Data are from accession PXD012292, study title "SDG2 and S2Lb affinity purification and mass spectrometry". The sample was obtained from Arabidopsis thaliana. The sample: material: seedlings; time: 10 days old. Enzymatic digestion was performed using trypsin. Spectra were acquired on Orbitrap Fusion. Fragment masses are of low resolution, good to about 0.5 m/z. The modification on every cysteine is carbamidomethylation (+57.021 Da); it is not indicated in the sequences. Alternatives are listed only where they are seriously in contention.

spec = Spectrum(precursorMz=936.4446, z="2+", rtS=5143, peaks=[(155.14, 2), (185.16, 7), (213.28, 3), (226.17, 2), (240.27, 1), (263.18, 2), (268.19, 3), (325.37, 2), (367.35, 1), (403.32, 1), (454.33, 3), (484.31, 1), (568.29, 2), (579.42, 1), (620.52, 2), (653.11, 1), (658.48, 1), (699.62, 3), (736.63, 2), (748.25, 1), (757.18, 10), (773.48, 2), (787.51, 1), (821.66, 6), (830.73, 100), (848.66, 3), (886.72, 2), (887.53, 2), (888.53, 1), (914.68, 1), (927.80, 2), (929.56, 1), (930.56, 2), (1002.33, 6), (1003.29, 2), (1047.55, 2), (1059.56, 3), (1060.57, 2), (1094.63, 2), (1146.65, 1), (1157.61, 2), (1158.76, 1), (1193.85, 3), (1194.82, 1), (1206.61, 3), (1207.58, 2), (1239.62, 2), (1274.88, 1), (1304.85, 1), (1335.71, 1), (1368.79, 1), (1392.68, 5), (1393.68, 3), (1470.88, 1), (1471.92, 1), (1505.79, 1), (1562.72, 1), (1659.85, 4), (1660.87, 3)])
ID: VIPGLGEFGDRYFGTDE - very strong, 99%
Modifications: none
Calculated monoisotopic mass: 1870.8737 Da
Intensity explained: 64%
Precursor neutral mass: 1870.875 Da
Residues the ladder does not order: V1-I2, P3-L5, G6-E7, G9-D10, R11-Y12, F13-T15, D16-E17
Peak assignments: a2 = 185.16 | b2 = 213.28 | y2 = 263.18 | y5 = 568.29 | y15-H2O(2+) = 821.66 | y15(2+) = 830.73 | y7 = 887.53 | y7 isotope = 888.53 | y9 = 1059.56 | y9 isotope = 1060.57 | y10 = 1206.61 | y10 isotope = 1207.58 | y12 = 1392.68 | y12 isotope = 1393.68 | y15 = 1659.85 | y15 isotope = 1660.87